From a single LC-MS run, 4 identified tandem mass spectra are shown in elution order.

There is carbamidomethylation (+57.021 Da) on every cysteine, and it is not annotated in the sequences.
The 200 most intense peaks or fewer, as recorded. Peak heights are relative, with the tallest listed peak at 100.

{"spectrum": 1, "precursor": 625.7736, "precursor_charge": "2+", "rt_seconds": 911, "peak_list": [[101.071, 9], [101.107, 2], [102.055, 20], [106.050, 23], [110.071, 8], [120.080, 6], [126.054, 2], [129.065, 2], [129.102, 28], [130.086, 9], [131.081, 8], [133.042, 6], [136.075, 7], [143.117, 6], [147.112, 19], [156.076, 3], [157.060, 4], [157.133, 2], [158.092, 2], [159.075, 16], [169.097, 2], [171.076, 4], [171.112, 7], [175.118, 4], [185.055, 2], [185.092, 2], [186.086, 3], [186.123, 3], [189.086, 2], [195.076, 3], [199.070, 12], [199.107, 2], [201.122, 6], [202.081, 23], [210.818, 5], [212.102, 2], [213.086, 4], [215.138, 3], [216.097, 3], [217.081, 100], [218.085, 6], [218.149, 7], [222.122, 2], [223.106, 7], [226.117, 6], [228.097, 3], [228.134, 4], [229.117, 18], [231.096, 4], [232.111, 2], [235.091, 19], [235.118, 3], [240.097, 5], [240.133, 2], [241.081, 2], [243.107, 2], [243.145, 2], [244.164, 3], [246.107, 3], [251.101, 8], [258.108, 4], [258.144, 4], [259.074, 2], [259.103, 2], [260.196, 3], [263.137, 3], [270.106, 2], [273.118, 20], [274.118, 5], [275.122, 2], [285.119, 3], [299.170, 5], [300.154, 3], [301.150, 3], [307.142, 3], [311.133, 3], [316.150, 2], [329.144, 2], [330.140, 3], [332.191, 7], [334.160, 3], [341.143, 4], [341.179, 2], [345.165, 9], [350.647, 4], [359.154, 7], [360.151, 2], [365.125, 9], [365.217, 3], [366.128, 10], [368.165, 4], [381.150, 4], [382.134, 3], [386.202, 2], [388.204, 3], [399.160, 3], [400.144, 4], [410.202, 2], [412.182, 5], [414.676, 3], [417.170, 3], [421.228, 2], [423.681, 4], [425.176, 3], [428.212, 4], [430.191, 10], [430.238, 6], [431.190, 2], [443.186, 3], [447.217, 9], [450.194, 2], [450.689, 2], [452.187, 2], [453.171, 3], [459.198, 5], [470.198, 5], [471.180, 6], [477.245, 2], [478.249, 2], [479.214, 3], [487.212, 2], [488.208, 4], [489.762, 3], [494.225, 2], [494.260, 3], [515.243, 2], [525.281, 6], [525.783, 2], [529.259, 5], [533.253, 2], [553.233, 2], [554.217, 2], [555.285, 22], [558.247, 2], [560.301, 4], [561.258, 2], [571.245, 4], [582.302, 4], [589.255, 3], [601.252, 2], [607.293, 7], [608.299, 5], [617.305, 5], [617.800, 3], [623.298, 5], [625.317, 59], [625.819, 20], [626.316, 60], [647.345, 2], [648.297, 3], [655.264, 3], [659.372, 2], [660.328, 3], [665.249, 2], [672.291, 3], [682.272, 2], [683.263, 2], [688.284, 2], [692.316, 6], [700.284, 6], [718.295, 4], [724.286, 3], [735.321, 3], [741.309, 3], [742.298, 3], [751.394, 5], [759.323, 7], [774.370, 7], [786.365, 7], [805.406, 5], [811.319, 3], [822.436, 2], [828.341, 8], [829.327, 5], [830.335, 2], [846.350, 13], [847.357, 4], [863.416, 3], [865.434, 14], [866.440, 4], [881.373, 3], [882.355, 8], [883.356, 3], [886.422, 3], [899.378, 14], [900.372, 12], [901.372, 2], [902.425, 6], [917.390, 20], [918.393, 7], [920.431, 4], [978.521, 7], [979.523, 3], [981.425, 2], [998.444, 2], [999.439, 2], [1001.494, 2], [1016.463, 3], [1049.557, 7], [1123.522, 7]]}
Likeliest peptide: SASNGATEQAVES (almost certain)
Calculated mass: 1249.5422 Da; Mass error: -7.7 ppm; Bonds covered: 11 of 12; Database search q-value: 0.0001
Interpreted peaks: 101.071 immonium Q | 102.055 immonium E | 106.050 y1 | 131.081 a2 | 159.075 b2 | 217.081 y2-H2O | 218.085 y2-H2O iso1 | 228.097 b3-H2O | 235.091 y2 | 243.107 int. NGA | 246.107 b3 | 259.103 int. SNG | 273.118 int. ASN | 274.118 int. ASN iso1 | 299.170 int. QAV | 300.154 int. AVE | 311.133 int. EQA-H2O | 316.150 y3-H2O | 329.144 int. EQA | 330.140 int. ASNG | 334.160 y3 | 341.143 int. TEQ-H2O | 359.154 int. TEQ | 360.151 b4 | 399.160 b5-H2O | 400.144 b5-NH3 | 417.170 b5 | 428.212 int. EQAV | 430.191 int. ATEQ | 431.190 int. ATEQ iso1 | 470.198 b6-H2O | 471.180 b6-NH3 | 488.208 b6 | 515.243 y5-H2O | 533.253 y5 | 561.258 a7 | 571.245 b7-H2O | 589.255 b7 | 700.284 b8-H2O | 718.295 b8 | 828.341 b9-H2O | 829.327 b9-NH3 | 830.335 b9-NH3 iso1 | 846.350 b9 | 847.357 b9 iso1 | 899.378 b10-H2O | 917.390 b10 | 918.393 b10 iso1 | 998.444 b11-H2O | 999.439 b11-H2O iso1 | 1016.463 b11

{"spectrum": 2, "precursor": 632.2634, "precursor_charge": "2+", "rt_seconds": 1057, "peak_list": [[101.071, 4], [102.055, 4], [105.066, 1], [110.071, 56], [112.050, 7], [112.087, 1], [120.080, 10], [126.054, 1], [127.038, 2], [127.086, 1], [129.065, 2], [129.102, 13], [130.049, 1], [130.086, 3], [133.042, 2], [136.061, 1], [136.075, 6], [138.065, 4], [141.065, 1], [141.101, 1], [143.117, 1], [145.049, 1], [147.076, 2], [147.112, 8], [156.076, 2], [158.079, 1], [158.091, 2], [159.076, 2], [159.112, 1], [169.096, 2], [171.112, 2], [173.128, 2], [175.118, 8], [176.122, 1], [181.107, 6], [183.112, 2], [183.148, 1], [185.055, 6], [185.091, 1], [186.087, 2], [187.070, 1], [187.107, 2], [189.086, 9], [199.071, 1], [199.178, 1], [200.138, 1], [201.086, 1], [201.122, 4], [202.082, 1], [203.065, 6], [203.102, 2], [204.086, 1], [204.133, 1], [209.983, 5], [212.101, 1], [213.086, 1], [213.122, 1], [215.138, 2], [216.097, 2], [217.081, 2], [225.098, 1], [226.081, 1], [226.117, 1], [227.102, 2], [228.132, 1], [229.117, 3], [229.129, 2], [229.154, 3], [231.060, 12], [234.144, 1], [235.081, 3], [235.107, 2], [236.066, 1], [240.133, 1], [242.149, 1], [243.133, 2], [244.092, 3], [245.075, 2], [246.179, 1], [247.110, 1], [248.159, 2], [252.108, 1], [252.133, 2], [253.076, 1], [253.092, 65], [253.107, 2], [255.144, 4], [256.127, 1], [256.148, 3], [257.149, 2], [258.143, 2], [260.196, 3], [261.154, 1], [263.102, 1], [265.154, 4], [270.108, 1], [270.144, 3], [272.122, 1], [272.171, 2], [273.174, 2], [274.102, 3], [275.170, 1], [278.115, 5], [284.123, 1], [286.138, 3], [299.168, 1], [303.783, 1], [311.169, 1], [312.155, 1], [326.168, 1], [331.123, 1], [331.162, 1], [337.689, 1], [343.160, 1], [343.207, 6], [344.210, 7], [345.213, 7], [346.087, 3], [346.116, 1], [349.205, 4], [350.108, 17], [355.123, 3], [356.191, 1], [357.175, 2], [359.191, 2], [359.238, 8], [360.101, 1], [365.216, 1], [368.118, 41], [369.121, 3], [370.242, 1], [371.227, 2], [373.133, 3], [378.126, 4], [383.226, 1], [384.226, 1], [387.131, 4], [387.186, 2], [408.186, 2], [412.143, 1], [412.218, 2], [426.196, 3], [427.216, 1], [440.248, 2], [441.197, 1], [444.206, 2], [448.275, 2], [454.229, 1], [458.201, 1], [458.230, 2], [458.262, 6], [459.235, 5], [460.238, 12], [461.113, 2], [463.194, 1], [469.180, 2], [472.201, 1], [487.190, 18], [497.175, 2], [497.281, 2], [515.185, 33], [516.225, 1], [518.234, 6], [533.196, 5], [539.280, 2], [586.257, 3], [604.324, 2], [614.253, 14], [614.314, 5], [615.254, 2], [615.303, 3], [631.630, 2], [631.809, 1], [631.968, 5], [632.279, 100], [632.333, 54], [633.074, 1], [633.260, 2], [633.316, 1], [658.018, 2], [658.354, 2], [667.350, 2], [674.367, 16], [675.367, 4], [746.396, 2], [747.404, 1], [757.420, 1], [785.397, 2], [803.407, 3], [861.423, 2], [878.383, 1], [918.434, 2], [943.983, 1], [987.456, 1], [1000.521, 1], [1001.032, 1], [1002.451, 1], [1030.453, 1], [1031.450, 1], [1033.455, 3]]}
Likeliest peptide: DDDDEPEVTTK (highly likely)
Calculated mass: 1262.5150 Da; Mass error: -2.2 ppm; Bonds covered: 8 of 10; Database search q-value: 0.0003
Interpreted peaks: 102.055 immonium E | 129.102 y1-H2O | 130.086 y1-NH3 | 147.112 y1 | 203.065 a2 | 231.060 b2 | 248.159 y2 | 337.689 y6++ | 346.087 b3 | 349.205 y3 | 448.275 y4 | 461.113 b4 | 674.367 y6 | 675.367 y6 iso1 | 785.397 y7-H2O | 803.407 y7 | 918.434 y8 | 1033.455 y9

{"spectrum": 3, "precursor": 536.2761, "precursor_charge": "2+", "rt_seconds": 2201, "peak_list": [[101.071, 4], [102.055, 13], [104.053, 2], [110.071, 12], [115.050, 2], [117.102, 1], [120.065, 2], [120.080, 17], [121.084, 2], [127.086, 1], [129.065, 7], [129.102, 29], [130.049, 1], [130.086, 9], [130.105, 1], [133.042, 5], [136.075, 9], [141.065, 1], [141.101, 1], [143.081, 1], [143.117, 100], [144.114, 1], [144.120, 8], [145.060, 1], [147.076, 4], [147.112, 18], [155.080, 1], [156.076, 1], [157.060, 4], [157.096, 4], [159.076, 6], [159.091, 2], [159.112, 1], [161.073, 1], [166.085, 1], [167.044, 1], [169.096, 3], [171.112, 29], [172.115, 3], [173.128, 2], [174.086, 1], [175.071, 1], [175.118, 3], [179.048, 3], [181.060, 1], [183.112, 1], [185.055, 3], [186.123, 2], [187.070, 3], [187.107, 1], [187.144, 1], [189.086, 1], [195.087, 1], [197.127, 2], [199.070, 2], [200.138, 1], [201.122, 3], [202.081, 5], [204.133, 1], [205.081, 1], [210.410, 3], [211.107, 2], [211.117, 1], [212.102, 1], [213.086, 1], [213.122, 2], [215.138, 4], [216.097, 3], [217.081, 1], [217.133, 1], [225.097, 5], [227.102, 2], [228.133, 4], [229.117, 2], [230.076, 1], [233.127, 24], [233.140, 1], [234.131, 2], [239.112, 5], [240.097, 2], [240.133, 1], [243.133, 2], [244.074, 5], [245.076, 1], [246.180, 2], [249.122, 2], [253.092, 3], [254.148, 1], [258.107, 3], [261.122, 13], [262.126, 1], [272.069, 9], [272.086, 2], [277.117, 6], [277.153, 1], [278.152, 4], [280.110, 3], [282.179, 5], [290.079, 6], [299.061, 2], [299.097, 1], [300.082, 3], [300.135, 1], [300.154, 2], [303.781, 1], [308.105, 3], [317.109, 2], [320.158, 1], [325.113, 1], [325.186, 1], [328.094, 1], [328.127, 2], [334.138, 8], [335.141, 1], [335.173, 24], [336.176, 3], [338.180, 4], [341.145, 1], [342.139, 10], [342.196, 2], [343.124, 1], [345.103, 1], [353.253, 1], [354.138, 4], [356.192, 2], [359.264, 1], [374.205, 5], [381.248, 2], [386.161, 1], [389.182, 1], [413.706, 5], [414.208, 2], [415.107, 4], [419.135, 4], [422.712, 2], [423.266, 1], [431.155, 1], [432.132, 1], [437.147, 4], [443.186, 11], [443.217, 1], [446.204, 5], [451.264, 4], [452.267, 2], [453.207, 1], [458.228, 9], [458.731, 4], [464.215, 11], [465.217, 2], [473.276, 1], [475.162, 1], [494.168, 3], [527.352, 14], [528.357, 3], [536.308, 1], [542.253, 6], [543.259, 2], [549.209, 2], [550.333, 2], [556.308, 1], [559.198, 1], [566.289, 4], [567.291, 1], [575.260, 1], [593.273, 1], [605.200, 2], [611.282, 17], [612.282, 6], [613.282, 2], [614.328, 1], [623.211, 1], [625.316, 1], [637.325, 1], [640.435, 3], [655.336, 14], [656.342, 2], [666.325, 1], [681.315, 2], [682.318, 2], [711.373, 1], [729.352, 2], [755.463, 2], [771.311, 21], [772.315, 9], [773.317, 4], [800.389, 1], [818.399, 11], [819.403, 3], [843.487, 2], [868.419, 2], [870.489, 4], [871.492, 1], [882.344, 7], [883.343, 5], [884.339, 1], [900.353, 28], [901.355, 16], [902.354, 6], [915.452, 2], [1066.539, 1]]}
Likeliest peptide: GVPYLVTHDA (highly likely)
Calculated mass: 1070.5397 Da; Mass error: -1.9 ppm; Bonds covered: 7 of 9; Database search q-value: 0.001
Interpreted peaks: 110.071 immonium H | 129.102 a2 | 130.105 a2 iso1 | 136.075 immonium Y | 157.096 b2 | 187.070 y2-H2O | 205.081 y2 | 254.148 b3 | 342.139 y3 | 443.186 y4 | 458.228 y8++ | 458.731 y8++ iso1 | 542.253 y5 | 543.259 y5 iso1 | 637.325 y6-H2O | 655.336 y6 | 656.342 y6 iso1 | 800.389 y7-H2O | 818.399 y7 | 819.403 y7 iso1 | 915.452 y8

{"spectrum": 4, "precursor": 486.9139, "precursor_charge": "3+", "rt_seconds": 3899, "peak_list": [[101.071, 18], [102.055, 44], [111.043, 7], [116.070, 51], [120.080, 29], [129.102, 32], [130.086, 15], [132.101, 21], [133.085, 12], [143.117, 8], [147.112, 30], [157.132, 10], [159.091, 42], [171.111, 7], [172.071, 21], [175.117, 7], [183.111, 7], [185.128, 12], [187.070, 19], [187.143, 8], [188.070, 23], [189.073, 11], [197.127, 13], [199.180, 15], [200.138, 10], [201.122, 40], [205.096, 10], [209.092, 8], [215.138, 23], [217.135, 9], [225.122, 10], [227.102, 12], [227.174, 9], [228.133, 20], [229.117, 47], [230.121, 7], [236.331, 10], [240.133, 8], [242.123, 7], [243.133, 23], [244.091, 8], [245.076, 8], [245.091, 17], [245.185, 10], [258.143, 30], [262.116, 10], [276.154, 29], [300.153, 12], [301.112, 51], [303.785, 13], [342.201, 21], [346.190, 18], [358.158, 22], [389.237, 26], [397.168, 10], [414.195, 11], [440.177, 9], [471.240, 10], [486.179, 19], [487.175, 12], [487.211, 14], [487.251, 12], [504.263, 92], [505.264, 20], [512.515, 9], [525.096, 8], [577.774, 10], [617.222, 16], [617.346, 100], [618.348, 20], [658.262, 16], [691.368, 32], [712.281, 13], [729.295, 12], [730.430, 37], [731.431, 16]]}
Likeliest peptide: NGELEDALIDLEK (almost certain)
Calculated mass: 1457.7250 Da; Mass error: -3.5 ppm; Bonds covered: 10 of 12; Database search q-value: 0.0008
Interpreted peaks: 102.055 immonium E | 129.102 y1-H2O | 130.086 y1-NH3 | 147.112 y1 | 172.071 b2 | 258.143 y2-H2O | 276.154 y2 | 300.153 int. GEL | 301.112 b3 | 342.201 int. LID | 358.158 int. LED | 389.237 y3 | 397.168 b4-NH3 | 414.195 b4 | 471.240 int. IDLE | 504.263 y4 | 505.264 y4 iso1 | 617.346 y5 | 618.348 y5 iso1 | 658.262 b6 | 712.281 b7-NH3 | 729.295 b7 | 730.430 y6 | 731.431 y6 iso1

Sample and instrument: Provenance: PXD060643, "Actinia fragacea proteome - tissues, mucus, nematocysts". Source species: Actinia fragacea. Sample details: extract: SDT buffer protein extract, trypsin digest. The digestion used trypsin. Instrument: Q Exactive HF; fragmentation: HCD.